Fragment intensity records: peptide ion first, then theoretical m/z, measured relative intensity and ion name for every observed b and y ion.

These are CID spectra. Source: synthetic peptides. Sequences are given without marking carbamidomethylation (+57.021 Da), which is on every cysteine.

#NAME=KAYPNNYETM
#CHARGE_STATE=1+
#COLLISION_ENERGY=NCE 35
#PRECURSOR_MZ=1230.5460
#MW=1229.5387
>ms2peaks
	363.20 [10] "b(3)"
	380.15 [1] "y(3)"
	460.26 [11] "b(4)"
	543.21 [22] "y(4)"
	574.30 [44] "b(5)"
	657.25 [24] "y(5)"
	688.34 [91] "b(6)"
	771.30 [14] "y(6)"
	851.40 [351] "b(7)"
	868.35 [1000] "y(7)"
	980.45 [464] "b(8)"
	1031.41 [691] "y(8)"
	1081.49 [394] "b(9)"
	1102.45 [96] "y(9)"

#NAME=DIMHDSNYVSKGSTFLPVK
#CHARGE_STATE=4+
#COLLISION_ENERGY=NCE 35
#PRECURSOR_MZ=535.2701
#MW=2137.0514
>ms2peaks
	172.12 [42] "y(3)^2"
	229.12 [242] "b(2)"
	246.18 [20] "y(2)"
	249.11 [9] "b(4)^2"
	302.20 [51] "y(5)^2"
	306.63 [6] "b(5)^2"
	326.20 [11] "y(9)^3"
	343.23 [590] "y(3)"
	350.14 [28] "b(6)^2"
	352.72 [19] "y(6)^2"
	355.21 [6] "y(10)^3"
	360.16 [32] "b(3)"
	388.23 [223] "y(11)^3"
	396.24 [10] "y(7)^2"
	407.16 [245] "b(7)^2"
	424.75 [23] "y(8)^2"
	442.59 [513] "y(12)^3"
	456.32 [240] "y(4)"
	478.88 [16] "b(13)^3"
	488.70 [1000] "b(8)^2"
	488.79 [1000] "y(9)^2"
	509.61 [79] "y(14)^3"
	512.56 [64] "b(14)^3"
	532.31 [2] "y(10)^2"
	538.23 [15] "b(9)^2"
	561.59 [33] "b(15)^3"
	599.28 [90] "b(16)^3"
	603.39 [151] "y(5)"
	612.24 [62] "b(5)"
	631.63 [729] "b(17)^3"
	645.79 [41] "b(11)^2"
	663.38 [606] "y(12)^2"
	674.30 [30] "b(12)^2"
	699.28 [94] "b(6)"
	704.43 [55] "y(6)"
	717.82 [53] "b(13)^2"
	720.40 [117] "y(13)^2"
	768.34 [177] "b(14)^2"
	791.47 [34] "y(7)"
	813.32 [429] "b(7)"
	821.43 [26] "y(15)^2"
	841.88 [363] "b(15)^2"
	848.49 [372] "y(8)"
	889.96 [35] "y(16)^2"
	898.42 [51] "b(16)^2"
	955.48 [6] "y(17)^2"
	976.38 [213] "b(8)"
	976.58 [213] "y(9)"
	996.48 [1] "b(18)^2"
	1063.61 [2] "y(10)"
	1075.45 [20] "b(9)"
	1162.48 [6] "b(10)"
	1162.68 [6] "y(11)"

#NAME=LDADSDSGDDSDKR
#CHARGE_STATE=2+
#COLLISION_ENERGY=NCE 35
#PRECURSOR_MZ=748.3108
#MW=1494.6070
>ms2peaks
	229.12 [30] "b(2)"
	300.16 [25] "b(3)"
	303.21 [362] "y(2)"
	415.18 [65] "b(4)"
	418.24 [11] "y(3)"
	440.19 [71] "y(8)^2"
	497.71 [13] "y(9)^2"
	502.21 [21] "b(5)"
	505.27 [139] "y(4)"
	541.22 [252] "y(10)^2"
	598.74 [134] "y(11)^2"
	617.24 [133] "b(6)"
	620.30 [178] "y(5)"
	634.26 [1000] "y(12)^2"
	691.77 [185] "y(13)^2"
	704.27 [39] "b(7)"
	735.33 [40] "y(6)"
	761.29 [16] "b(8)"
	792.35 [136] "y(7)"
	876.32 [105] "b(9)"
	879.38 [398] "y(8)"
	991.35 [100] "b(10)"
	994.41 [123] "y(9)"
	1078.38 [8] "b(11)"
	1081.44 [222] "y(10)"
	1193.41 [311] "b(12)"
	1196.47 [42] "y(11)"
	1267.50 [28] "y(12)"
	1321.50 [22] "b(13)"
	1382.53 [5] "y(13)"

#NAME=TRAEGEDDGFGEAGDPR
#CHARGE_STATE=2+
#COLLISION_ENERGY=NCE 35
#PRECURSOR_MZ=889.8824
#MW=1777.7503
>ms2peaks
	272.17 [199] "y(2)"
	387.20 [15] "y(3)"
	424.70 [10] "y(8)^2"
	437.68 [9] "b(8)^2"
	444.22 [8] "y(4)"
	453.21 [13] "y(9)^2"
	458.24 [33] "b(4)"
	466.19 [14] "b(9)^2"
	515.26 [43] "y(5)"
	539.73 [20] "b(10)^2"
	568.24 [14] "y(11)^2"
	632.76 [39] "y(12)^2"
	644.30 [49] "y(6)"
	668.28 [39] "b(13)^2"
	701.32 [44] "y(7)"
	725.79 [31] "y(14)^2"
	754.30 [34] "b(15)^2"
	759.33 [140] "b(7)"
	761.31 [80] "y(15)^2"
	802.83 [63] "b(16)^2"
	839.36 [27] "y(16)^2"
	848.39 [129] "y(8)"
	874.35 [134] "b(8)"
	905.41 [63] "y(9)"
	931.38 [20] "b(9)"
	1020.44 [69] "y(10)"
	1078.44 [12] "b(10)"
	1135.47 [35] "y(11)"
	1264.51 [30] "y(12)"
	1321.53 [18] "y(13)"
	1335.54 [8] "b(13)"
	1392.57 [7] "b(14)"
	1450.57 [10] "y(14)"
	1507.59 [1000] "b(15)"
	1604.65 [27] "b(16)"
	1677.71 [12] "y(16)"

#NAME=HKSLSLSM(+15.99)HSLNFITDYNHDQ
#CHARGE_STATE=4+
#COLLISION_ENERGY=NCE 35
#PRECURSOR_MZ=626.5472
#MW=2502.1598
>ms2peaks
	185.11 [3] "b(5)^3"
	200.08 [1] "y(3)^2"
	257.11 [2] "y(4)^2"
	262.10 [9] "y(2)"
	266.16 [6] "b(2)"
	277.16 [8] "b(5)^2"
	333.70 [4] "b(6)^2"
	338.64 [14] "y(5)^2"
	346.51 [1] "b(9)^3"
	353.19 [3] "b(3)"
	375.52 [13] "b(10)^3"
	377.22 [5] "b(7)^2"
	396.15 [22] "y(6)^2"
	399.16 [22] "y(3)"
	413.22 [11] "b(11)^3"
	446.68 [262] "y(7)^2"
	450.73 [4] "b(8)^2"
	451.23 [32] "b(12)^3"
	466.28 [11] "b(4)"
	503.22 [53] "y(8)^2"
	513.21 [98] "y(4)"
	519.26 [18] "b(9)^2"
	535.24 [16] "y(13)^3"
	553.31 [31] "b(5)"
	571.63 [279] "b(15)^3"
	576.75 [16] "y(9)^2"
	584.25 [31] "y(14)^3"
	609.97 [233] "b(16)^3"
	613.27 [50] "y(15)^3"
	650.96 [6] "y(16)^3"
	666.39 [9] "b(6)"
	676.27 [207] "y(5)"
	676.34 [207] "b(12)^2"
	679.97 [6] "y(17)^3"
	690.31 [127] "y(11)^2"
	702.34 [16] "b(18)^3"
	717.67 [9] "y(18)^3"
	733.83 [12] "y(12)^2"
	746.68 [27] "y(19)^3"
	749.88 [1000] "b(13)^2"
	753.43 [11] "b(7)"
	786.37 [61] "b(20)^3"
	789.37 [11] "y(20)^3"
	791.30 [177] "y(6)"
	802.36 [25] "y(13)^2"
	806.42 [345] "b(14)^2"
	856.94 [44] "b(15)^2"
	892.34 [567] "y(7)"
	900.46 [3] "b(8)"
	914.46 [81] "b(16)^2"
	919.39 [4] "y(15)^2"
	995.99 [1] "b(17)^2"
	1005.43 [16] "y(8)"
	1019.45 [3] "y(17)^2"
	1037.52 [1] "b(9)"
	1053.01 [2] "b(18)^2"
	1075.99 [4] "y(18)^2"
	1119.51 [1] "y(19)^2"
	1121.54 [3] "b(19)^2"
	1124.55 [10] "b(10)"
	1152.50 [1] "y(9)"
	1266.54 [1] "y(10)"

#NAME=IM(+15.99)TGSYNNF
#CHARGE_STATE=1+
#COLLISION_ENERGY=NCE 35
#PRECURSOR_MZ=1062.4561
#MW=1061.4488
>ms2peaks
	362.17 [19] "b(3)"
	394.17 [28] "y(3)"
	419.20 [28] "b(4)"
	506.23 [74] "b(5)"
	557.24 [86] "y(4)"
	644.27 [61] "y(5)"
	669.29 [162] "b(6)"
	701.29 [140] "y(6)"
	783.33 [398] "b(7)"
	802.34 [1000] "y(7)"
	897.38 [698] "b(8)"
	949.37 [71] "y(8)"

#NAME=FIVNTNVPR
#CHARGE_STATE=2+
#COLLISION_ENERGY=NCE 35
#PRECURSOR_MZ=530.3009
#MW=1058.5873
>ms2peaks
	175.12 [39] "y(1)"
	243.15 [4] "y(4)^2"
	261.16 [452] "b(2)"
	272.17 [483] "y(2)"
	293.67 [1] "y(5)^2"
	350.69 [3] "y(6)^2"
	360.23 [129] "b(3)"
	371.24 [85] "y(3)"
	400.22 [111] "y(7)^2"
	456.77 [44] "y(8)^2"
	474.27 [62] "b(4)"
	485.28 [160] "y(4)"
	575.32 [75] "b(5)"
	586.33 [154] "y(5)"
	689.36 [37] "b(6)"
	700.37 [471] "y(6)"
	788.43 [195] "b(7)"
	799.44 [1000] "y(7)"
	885.48 [7] "b(8)"
	912.53 [9] "y(8)"

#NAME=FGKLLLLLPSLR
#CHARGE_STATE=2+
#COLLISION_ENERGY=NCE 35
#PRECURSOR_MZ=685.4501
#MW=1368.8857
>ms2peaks
	205.10 [5] "b(2)"
	288.20 [42] "y(2)"
	333.19 [116] "b(3)"
	375.24 [23] "y(3)"
	393.27 [26] "b(7)^2"
	406.27 [7] "y(7)^2"
	446.28 [369] "b(4)"
	472.29 [1000] "y(4)"
	498.34 [38] "b(9)^2"
	519.36 [39] "y(9)^2"
	559.36 [531] "b(5)"
	583.41 [246] "y(10)^2"
	585.37 [772] "y(5)"
	598.39 [101] "b(11)^2"
	611.92 [146] "y(11)^2"
	672.44 [630] "b(6)"
	698.46 [787] "y(6)"
	785.53 [716] "b(7)"
	811.54 [796] "y(7)"
	898.61 [920] "b(8)"
	924.62 [651] "y(8)"
	995.67 [39] "b(9)"
	1037.71 [328] "y(9)"
	1082.70 [43] "b(10)"
	1165.80 [6] "y(10)"
	1195.78 [64] "b(11)"
	1222.82 [99] "y(11)"

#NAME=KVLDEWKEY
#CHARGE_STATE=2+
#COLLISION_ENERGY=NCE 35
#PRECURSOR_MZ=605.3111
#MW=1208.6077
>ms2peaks
	182.08 [90] "y(1)"
	228.17 [80] "b(2)"
	293.17 [565] "b(5)^2"
	311.12 [95] "y(2)"
	313.15 [23] "y(4)^2"
	341.25 [100] "b(3)"
	377.67 [10] "y(5)^2"
	386.21 [15] "b(6)^2"
	435.19 [21] "y(6)^2"
	439.22 [281] "y(3)"
	450.25 [56] "b(7)^2"
	456.28 [439] "b(4)"
	491.73 [54] "y(7)^2"
	514.77 [1000] "b(8)^2"
	541.26 [64] "y(8)^2"
	585.32 [231] "b(5)"
	625.30 [311] "y(4)"
	754.34 [460] "y(5)"
	771.40 [546] "b(6)"
	869.37 [346] "y(6)"
	899.50 [999] "b(7)"
	982.45 [782] "y(7)"
	1028.54 [106] "b(8)"
	1081.52 [458] "y(8)"

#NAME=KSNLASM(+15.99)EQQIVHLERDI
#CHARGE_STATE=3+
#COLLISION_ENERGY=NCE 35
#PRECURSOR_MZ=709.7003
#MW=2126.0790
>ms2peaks
	202.12 [4] "y(3)^2"
	216.13 [14] "b(2)"
	222.13 [5] "b(4)^2"
	247.13 [17] "y(2)"
	301.17 [14] "b(6)^2"
	323.18 [11] "y(5)^2"
	330.18 [28] "b(3)"
	391.71 [304] "y(6)^2"
	403.23 [128] "y(3)"
	439.21 [54] "b(8)^2"
	441.25 [185] "y(7)^2"
	443.26 [98] "b(4)"
	503.24 [60] "b(9)^2"
	514.30 [209] "b(5)"
	532.27 [404] "y(4)"
	567.27 [251] "b(10)^2"
	601.33 [160] "b(6)"
	623.81 [162] "b(11)^2"
	625.85 [128] "y(10)^2"
	645.36 [845] "y(5)"
	673.34 [223] "b(12)^2"
	690.37 [163] "y(11)^2"
	741.87 [273] "b(13)^2"
	748.37 [78] "b(7)"
	763.89 [91] "y(12)^2"
	782.42 [1000] "y(6)"
	798.41 [262] "b(14)^2"
	807.40 [416] "y(13)^2"
	842.92 [461] "y(14)^2"
	862.94 [99] "b(15)^2"
	877.41 [132] "b(8)"
	881.48 [666] "y(7)"
	899.46 [229] "y(15)^2"
	940.99 [42] "b(16)^2"
	956.48 [275] "y(16)^2"
	994.57 [198] "y(8)"
	998.50 [62] "b(17)^2"
	1000.00 [883] "y(17)^2"
	1005.47 [148] "b(9)"
	1122.63 [83] "y(9)"
	1133.53 [134] "b(10)"
	1246.61 [66] "b(11)"
	1250.69 [25] "y(10)"
	1345.68 [99] "b(12)"
	1379.73 [12] "y(11)"
	1482.74 [1] "b(13)"
	1526.76 [1] "y(12)"
	1595.82 [2] "b(14)"
	1613.80 [2] "y(13)"
	1684.83 [2] "y(14)"

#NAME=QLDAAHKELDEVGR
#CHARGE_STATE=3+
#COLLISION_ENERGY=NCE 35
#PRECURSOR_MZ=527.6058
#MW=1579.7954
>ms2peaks
	166.11 [11] "y(3)^2"
	175.12 [55] "y(1)"
	232.14 [128] "y(2)"
	242.15 [79] "b(2)"
	288.14 [53] "y(5)^2"
	331.21 [293] "y(3)"
	344.68 [81] "y(6)^2"
	357.18 [78] "b(3)"
	409.21 [661] "y(7)^2"
	428.21 [71] "b(4)"
	447.23 [300] "b(8)^2"
	460.25 [857] "y(4)"
	473.25 [699] "y(8)^2"
	499.25 [255] "b(5)"
	503.77 [192] "b(9)^2"
	541.78 [519] "y(9)^2"
	561.28 [158] "b(10)^2"
	575.28 [604] "y(5)"
	577.30 [508] "y(10)^2"
	612.82 [613] "y(11)^2"
	625.80 [83] "b(11)^2"
	636.31 [59] "b(6)"
	670.33 [1000] "y(12)^2"
	675.34 [65] "b(12)^2"
	688.36 [346] "y(6)"
	726.88 [87] "y(13)^2"
	764.40 [25] "b(7)"
	817.41 [309] "y(7)"
	893.45 [3] "b(8)"
	945.50 [31] "y(8)"
	1006.53 [11] "b(9)"
	1082.56 [5] "y(9)"

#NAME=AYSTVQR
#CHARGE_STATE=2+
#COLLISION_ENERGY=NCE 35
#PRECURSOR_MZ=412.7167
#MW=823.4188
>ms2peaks
	175.12 [100] "y(1)"
	235.11 [411] "b(2)"
	252.15 [7] "y(4)^2"
	295.67 [45] "y(5)^2"
	303.18 [106] "y(2)"
	322.14 [92] "b(3)"
	377.20 [136] "y(6)^2"
	402.25 [81] "y(3)"
	423.19 [12] "b(4)"
	503.29 [99] "y(4)"
	522.26 [80] "b(5)"
	590.33 [1000] "y(5)"
	650.31 [90] "b(6)"
	753.39 [3] "y(6)"

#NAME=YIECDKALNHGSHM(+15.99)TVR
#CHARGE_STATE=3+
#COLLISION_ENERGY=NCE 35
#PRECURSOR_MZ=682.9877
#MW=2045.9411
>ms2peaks
	274.19 [38] "y(2)"
	277.15 [83] "b(2)"
	330.17 [18] "y(5)^2"
	375.24 [38] "y(3)"
	402.20 [71] "y(7)^2"
	405.18 [21] "b(6)^2"
	406.20 [40] "b(3)"
	470.72 [93] "y(8)^2"
	497.24 [112] "b(8)^2"
	522.27 [67] "y(4)"
	527.75 [77] "y(9)^2"
	554.26 [47] "b(9)^2"
	566.23 [63] "b(4)"
	584.29 [50] "y(10)^2"
	619.81 [272] "y(11)^2"
	622.79 [174] "b(10)^2"
	651.30 [407] "b(11)^2"
	659.33 [138] "y(5)"
	694.82 [31] "b(12)^2"
	741.37 [104] "y(13)^2"
	746.36 [90] "y(6)"
	763.35 [36] "b(13)^2"
	803.38 [237] "y(7)"
	809.35 [31] "b(6)"
	821.38 [194] "y(14)^2"
	836.86 [53] "b(14)^2"
	880.39 [42] "b(7)"
	885.90 [1000] "y(15)^2"
	887.39 [84] "b(15)^2"
	936.92 [30] "b(16)^2"
	940.44 [66] "y(8)"
	942.45 [56] "y(16)^2"
	993.47 [101] "b(8)"
	1054.48 [27] "y(9)"
	1107.51 [68] "b(9)"
	1167.57 [10] "y(10)"
	1238.61 [10] "y(11)"
	1244.57 [24] "b(10)"
	1301.59 [1] "b(11)"
	1388.63 [1] "b(12)"